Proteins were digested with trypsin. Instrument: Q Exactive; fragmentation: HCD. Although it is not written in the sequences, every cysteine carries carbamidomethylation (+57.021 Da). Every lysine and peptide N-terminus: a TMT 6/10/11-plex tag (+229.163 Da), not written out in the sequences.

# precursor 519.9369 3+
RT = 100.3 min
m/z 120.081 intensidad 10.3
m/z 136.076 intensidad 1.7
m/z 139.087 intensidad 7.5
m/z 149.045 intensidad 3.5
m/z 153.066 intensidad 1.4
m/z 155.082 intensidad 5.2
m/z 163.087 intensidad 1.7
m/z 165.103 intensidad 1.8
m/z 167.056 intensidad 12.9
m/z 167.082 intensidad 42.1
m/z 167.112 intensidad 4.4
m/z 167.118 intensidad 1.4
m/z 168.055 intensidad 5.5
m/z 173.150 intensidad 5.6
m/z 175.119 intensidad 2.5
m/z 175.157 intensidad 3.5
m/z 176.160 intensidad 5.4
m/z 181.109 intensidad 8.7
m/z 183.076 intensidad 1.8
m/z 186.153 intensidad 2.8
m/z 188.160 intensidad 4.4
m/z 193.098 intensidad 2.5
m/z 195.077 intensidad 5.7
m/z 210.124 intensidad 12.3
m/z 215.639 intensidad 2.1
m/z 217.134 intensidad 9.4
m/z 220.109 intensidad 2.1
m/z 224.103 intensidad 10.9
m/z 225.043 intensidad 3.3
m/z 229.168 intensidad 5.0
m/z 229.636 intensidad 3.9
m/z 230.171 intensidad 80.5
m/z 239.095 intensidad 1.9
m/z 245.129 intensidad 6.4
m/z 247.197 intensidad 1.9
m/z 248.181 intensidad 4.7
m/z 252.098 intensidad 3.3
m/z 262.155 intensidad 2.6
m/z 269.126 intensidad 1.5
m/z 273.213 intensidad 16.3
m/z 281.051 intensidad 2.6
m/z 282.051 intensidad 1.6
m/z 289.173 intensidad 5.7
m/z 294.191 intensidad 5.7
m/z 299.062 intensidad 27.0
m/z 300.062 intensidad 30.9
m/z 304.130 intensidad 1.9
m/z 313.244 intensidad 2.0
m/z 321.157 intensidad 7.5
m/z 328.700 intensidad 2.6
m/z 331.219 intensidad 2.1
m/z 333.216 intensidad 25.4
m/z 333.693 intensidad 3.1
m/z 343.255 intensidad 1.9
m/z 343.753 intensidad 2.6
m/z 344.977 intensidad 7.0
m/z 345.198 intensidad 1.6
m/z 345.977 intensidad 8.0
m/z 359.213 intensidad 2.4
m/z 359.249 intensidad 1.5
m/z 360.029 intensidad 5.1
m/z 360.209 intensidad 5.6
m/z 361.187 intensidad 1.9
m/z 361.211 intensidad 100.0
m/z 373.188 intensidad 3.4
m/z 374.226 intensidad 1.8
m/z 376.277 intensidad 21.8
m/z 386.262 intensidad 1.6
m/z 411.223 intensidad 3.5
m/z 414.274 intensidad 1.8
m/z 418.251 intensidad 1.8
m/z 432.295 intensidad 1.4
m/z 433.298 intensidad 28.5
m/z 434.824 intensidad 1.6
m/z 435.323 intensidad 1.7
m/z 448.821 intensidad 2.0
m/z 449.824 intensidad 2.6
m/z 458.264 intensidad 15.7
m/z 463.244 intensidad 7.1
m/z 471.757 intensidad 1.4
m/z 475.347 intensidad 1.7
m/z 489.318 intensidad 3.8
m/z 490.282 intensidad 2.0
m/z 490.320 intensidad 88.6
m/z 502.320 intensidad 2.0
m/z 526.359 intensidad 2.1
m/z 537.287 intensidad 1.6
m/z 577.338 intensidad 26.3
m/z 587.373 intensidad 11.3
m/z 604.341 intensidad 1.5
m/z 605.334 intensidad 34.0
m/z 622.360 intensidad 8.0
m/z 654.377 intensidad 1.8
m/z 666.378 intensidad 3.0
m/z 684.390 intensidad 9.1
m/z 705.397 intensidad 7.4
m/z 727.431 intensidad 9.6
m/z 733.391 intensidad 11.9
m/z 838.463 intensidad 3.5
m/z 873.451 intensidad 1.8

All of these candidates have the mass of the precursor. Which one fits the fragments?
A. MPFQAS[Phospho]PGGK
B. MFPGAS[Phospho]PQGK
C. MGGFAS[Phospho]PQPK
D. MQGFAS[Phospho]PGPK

Answer: A, MPFQAS[Phospho]PGGK.

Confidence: confident, 99%
Matched peaks: 376.28 y1 | 433.30 y2 | 490.32 y3 | 587.37 y4 | 294.19 y4++ | 361.21 b1 | 458.26 b2 | 605.33 b3 | 733.39 b4 | 359.25 y1-NH3 | 328.70 y5-H3PO4++ | 727.43 y6-H3PO4 | 873.45 b6-H3PO4 | 333.22 a1 | 577.34 a3 | 705.40 a4 | 155.08 int PG | 217.13 int PF-CO | 245.13 int PF | 373.19 int PFQ | 120.08 imm(F) | 230.17 cleaved tag